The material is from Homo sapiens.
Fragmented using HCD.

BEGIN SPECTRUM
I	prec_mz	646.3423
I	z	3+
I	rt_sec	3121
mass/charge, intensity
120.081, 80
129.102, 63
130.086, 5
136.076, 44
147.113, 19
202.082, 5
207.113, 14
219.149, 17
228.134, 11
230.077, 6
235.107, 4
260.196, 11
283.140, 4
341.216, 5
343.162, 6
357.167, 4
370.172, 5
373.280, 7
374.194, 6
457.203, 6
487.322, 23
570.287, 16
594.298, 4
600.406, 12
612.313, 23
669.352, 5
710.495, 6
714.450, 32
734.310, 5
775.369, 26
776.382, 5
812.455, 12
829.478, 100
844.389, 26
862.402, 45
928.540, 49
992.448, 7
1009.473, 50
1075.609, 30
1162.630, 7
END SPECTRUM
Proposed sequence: KPGQSNYSFVDNLNLLK
Confidence: confident
Formula: C87H137N23O27 | Precursor error: -0.2 ppm | Matched intensity: 92% | Cleavages seen: 11 of 16 | Source protein: Secretogranin-3 (SCG3, Q8WXD2) | Residues: 63-79 | Measured neutral mass: 1936.005 Da | Stretches of unproven order: K1-N6
Interpreted peaks: 120.081 = imm(F) | 129.102 = y_1-18 | 130.086 = y_1-17 | 136.076 = imm(Y) | 147.113 = y_1 | 202.082 = internal SN | 207.113 = internal SF-28 | 228.134 = internal NL | 230.077 = internal DN | 235.107 = internal SF | 260.196 = y_2 | 283.140 = internal PGQ | 341.216 = internal LNL | 343.162 = internal DNL | 370.172 = internal PGQS | 373.280 = y_3 | 457.203 = internal DNLN | 487.322 = y_4 | 594.298 = b_6-18 | 600.406 = y_5 | 612.313 = b_6 | 714.450 = y_6 | 775.369 = b_7 | 812.455 = y_7-17 | 829.478 = y_7 | 844.389 = b_8-18 | 862.402 = b_8 | 928.540 = y_8 | 992.448 = b_9-17 | 1009.473 = b_9 | 1075.609 = y_9 | 1162.630 = y_10